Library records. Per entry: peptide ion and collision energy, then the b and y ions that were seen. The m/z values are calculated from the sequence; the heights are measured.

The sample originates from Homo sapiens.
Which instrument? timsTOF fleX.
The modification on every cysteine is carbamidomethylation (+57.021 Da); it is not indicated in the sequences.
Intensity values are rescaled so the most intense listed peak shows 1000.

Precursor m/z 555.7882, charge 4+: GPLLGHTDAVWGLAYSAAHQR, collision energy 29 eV
268.166 = 467 "b3"
303.178 = 322 "y2"
335.175 = 255 "y6 2+"
381.250 = 243 "b4"
416.707 = 259 "y7 2+"
440.236 = 278 "y3"
452.225 = 533 "y8 2+"
508.767 = 239 "y9 2+"
511.274 = 251 "y4"
537.278 = 741 "y10 2+"
574.298 = 498 "b11 2+"
575.330 = 184 "b6"
582.311 = 243 "y5"
602.809 = 220 "b12 2+"
630.318 = 357 "y11 2+"
669.343 = 961 "y6"
676.378 = 110 "b7"
679.852 = 396 "y12 2+"
715.370 = 259 "y13 2+"
772.884 = 322 "y14 2+"
791.405 = 247 "b8"
832.406 = 1000 "y7"
862.442 = 337 "b9"
903.443 = 349 "y8"
920.448 = 227 "y17 2+"
961.510 = 467 "b10"
1016.527 = 173 "y9"
1073.549 = 180 "y10"
1147.589 = 43 "b11"
1204.611 = 208 "b12"
1259.628 = 82 "y11"
1317.695 = 165 "b13"

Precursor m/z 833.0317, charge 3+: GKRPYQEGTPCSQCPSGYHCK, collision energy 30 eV
342.225 = 871 "b3"
607.266 = 624 "y4"
612.250 = 1000 "y10 2+"
740.792 = 860 "y12 2+"
825.362 = 796 "b14 2+"
848.372 = 527 "y7"
1008.403 = 570 "y8"
1078.435 = 828 "y18 2+"

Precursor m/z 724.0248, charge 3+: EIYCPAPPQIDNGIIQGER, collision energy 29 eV
301.666 = 356 "y5 2+"
304.162 = 252 "y2"
361.183 = 230 "y3"
406.197 = 344 "b3"
443.741 = 452 "y8 2+"
489.242 = 795 "y4"
557.796 = 344 "y10 2+"
566.228 = 578 "b4"
602.326 = 457 "y5"
663.281 = 217 "b5"
670.352 = 296 "y12 2+"
715.410 = 270 "y6"
718.878 = 1000 "y13 2+"
734.318 = 813 "b6"
754.397 = 322 "y14 2+"
772.431 = 400 "y7"
802.923 = 748 "y15 2+"
831.371 = 156 "b7"
882.939 = 252 "y16 2+"
886.474 = 183 "y8"
928.423 = 183 "b8"
964.470 = 265 "y17 2+"
1001.501 = 365 "y9"
1056.482 = 291 "b9"
1114.585 = 178 "y10"
1169.566 = 200 "b10"
1242.644 = 213 "y11"
1284.593 = 257 "b11"
1436.749 = 57 "y13"
1568.741 = 48 "b14"

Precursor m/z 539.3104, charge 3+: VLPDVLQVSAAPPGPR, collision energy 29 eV
297.672 = 820 "y6 2+"
329.193 = 633 "y3"
425.239 = 420 "b4"
426.240 = 1000 "y9 2+"
426.246 = 247 "y4"
523.299 = 573 "y5"
524.308 = 493 "b5"
594.336 = 640 "y6"
596.346 = 393 "y12 2+"
637.392 = 233 "b6"
665.373 = 293 "y7"
702.386 = 673 "y14 2+"
752.405 = 280 "y8"
765.451 = 667 "b7"
851.473 = 586 "y9"
864.519 = 340 "b8"
951.551 = 447 "b9"
979.532 = 613 "y10"
1093.625 = 380 "b11"
1306.711 = 173 "y13"

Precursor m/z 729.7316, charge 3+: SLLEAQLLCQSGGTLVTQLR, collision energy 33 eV
416.262 = 458 "y3"
443.250 = 322 "b4"
514.287 = 873 "b5"
517.309 = 517 "y4"
580.325 = 1000 "y11 2+"
616.378 = 822 "y5"
642.346 = 619 "b6"
660.340 = 652 "y12 2+"
716.883 = 229 "y13 2+"
729.462 = 729 "y6"
755.430 = 763 "b7"
773.424 = 958 "y14 2+"
830.509 = 729 "y7"
837.454 = 331 "y15 2+"
868.514 = 500 "b8"
887.531 = 771 "y8"
944.552 = 432 "y9"
1028.544 = 246 "b9"
1031.584 = 881 "y10"
1159.643 = 441 "y11"
1458.726 = 356 "b14"

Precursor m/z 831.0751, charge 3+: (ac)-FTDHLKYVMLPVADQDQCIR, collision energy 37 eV
288.203 = 371 "y2"
448.234 = 472 "y3"
503.225 = 855 "y8 2+"
523.769 = 528 "b8 2+"
576.292 = 541 "y4"
589.289 = 780 "b9 2+"
601.285 = 937 "y10 2+"
645.831 = 541 "b10 2+"
657.827 = 440 "y11 2+"
691.319 = 528 "y5"
694.358 = 547 "b11 2+"
743.892 = 440 "b12 2+"
772.882 = 572 "y13 2+"
784.399 = 805 "b6"
819.378 = 390 "y6"
934.405 = 1000 "y7"
947.462 = 403 "b7"
1005.442 = 880 "y8"
1046.531 = 755 "b8"
1104.510 = 484 "y9"
1151.570 = 189 "y19 2+"
1159.053 = 447 "b19 2+"
1177.571 = 195 "b9"
1201.563 = 472 "y10"
1290.655 = 409 "b10"
1445.688 = 76 "y12"

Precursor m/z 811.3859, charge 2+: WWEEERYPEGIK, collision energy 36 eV
317.218 = 1000 "y3"
502.208 = 1000 "b3"
543.314 = 786 "y5"
631.251 = 872 "b4"
760.294 = 986 "b5"
862.478 = 529 "y7"
916.395 = 486 "b6"
1079.458 = 471 "b7"
1249.606 = 914 "y10"
1362.575 = 586 "b10"
1475.659 = 886 "b11"

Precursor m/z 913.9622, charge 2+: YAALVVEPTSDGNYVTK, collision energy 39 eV
306.145 = 525 "b3"
347.229 = 376 "y3"
419.229 = 376 "b4"
518.297 = 352 "b5"
617.366 = 543 "b6"
746.408 = 1000 "b7"
796.384 = 537 "y7"
883.416 = 463 "y8"
1081.516 = 395 "y10"
1146.568 = 321 "b11"
1210.559 = 475 "y11"
1309.627 = 346 "y12"
1408.695 = 167 "y13"

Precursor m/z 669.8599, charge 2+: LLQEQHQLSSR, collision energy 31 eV
349.183 = 346 "y3"
355.234 = 632 "b3"
462.267 = 691 "y4"
590.326 = 1000 "y5"
612.335 = 448 "b5"
727.385 = 441 "y6"
749.394 = 375 "b6"
855.443 = 618 "y7"
984.486 = 500 "y8"
990.537 = 676 "b8"
1112.544 = 162 "y9"

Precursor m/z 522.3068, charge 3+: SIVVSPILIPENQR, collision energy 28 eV
300.192 = 639 "b3"
322.162 = 861 "y5 2+"
378.704 = 592 "y6 2+"
417.220 = 377 "y3"
486.292 = 523 "b5"
546.263 = 554 "y4"
643.316 = 1000 "y5"
696.429 = 331 "b7"
756.400 = 200 "y6"
809.513 = 677 "b8"
869.484 = 516 "y7"
1079.621 = 446 "y9"

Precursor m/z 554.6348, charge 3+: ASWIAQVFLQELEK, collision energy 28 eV
503.284 = 359 "y8 2+"
518.282 = 1000 "y4"
529.277 = 590 "b5"
646.341 = 581 "y5"
657.336 = 308 "b6"
756.404 = 342 "b7"
759.425 = 419 "y6"
903.472 = 444 "b8"
906.493 = 761 "y7"
1005.562 = 513 "y8"
1016.556 = 256 "b9"

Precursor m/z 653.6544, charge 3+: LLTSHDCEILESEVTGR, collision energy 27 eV
324.669 = 190 "y6 2+"
333.188 = 582 "y3"
432.257 = 402 "y4"
445.733 = 598 "y8 2+"
478.711 = 315 "b8 2+"
502.275 = 527 "y9 2+"
535.253 = 549 "b9 2+"
561.299 = 380 "y5"
591.795 = 478 "b10 2+"
648.331 = 592 "y6"
656.316 = 359 "b11 2+"
667.341 = 364 "b6"
699.832 = 386 "b12 2+"
777.374 = 413 "y7"
813.888 = 304 "b14 2+"
827.372 = 293 "b7"
866.894 = 402 "y15 2+"
890.458 = 1000 "y8"
923.436 = 321 "y16 2+"
956.414 = 391 "b8"
1003.542 = 304 "y9"
1069.498 = 440 "b9"

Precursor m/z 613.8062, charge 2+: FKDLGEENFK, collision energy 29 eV
276.171 = 417 "b2"
391.198 = 1000 "b3"
504.282 = 410 "b4"
537.267 = 237 "y4"
561.303 = 461 "b5"
666.309 = 256 "y5"
690.346 = 699 "b6"
723.331 = 519 "y6"
836.415 = 346 "y7"
933.431 = 282 "b8"
951.442 = 417 "y8"
1080.500 = 333 "b9"